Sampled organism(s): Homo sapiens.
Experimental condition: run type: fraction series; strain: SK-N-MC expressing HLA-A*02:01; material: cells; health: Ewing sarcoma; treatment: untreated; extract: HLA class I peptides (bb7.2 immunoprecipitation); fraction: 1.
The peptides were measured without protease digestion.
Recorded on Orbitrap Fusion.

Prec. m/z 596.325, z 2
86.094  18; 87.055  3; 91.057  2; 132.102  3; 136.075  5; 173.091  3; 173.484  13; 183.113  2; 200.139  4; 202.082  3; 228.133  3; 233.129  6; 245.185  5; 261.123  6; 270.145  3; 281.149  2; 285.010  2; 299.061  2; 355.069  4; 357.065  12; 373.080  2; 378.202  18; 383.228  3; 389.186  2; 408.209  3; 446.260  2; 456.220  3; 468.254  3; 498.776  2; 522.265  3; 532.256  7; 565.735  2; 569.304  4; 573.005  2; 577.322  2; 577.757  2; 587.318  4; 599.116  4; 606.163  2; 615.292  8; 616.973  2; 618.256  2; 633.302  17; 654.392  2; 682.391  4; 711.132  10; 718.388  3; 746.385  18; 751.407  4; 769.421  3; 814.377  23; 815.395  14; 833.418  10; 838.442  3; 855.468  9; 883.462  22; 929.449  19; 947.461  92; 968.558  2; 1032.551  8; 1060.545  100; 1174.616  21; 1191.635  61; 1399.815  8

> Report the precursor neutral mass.
1190.635 Da = 2 × (m/z − 1.00728).

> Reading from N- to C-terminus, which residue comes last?
Leucine or isoleucine, written L/I.

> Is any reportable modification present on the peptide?
Yes: oxidation on M2.

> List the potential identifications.
RM[Oxidation]VETLSNLL (prob. 0.99)

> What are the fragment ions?
132.102: y1
245.185: y2
446.260: y4
532.256: b4
633.302: b5
746.385: b6
833.418: b7
947.461: b8
1060.545: b9
468.254: b4-CH4SO
569.304: b5-CH4SO
615.292: b5-H2O
682.391: b6-CH4SO
769.421: b7-CH4SO
408.209: b7-H2O++
883.462: b8-CH4SO
929.449: b8-H2O
522.265: b9-NH3++
718.388: a6
1032.551: a9
587.318: precursor-H2O++
1191.635: precursor
200.139: NL-CO internal
202.082: SN internal
228.133: NL internal
86.094: imm L/I
87.055: imm N
Apparently also in the isolation window: M[Oxidation]IQNDPVPYV, 2+, precursor 596.29. Ions: y2 281.149, y3 378.202, b3 389.186, b5 618.256, b7 814.377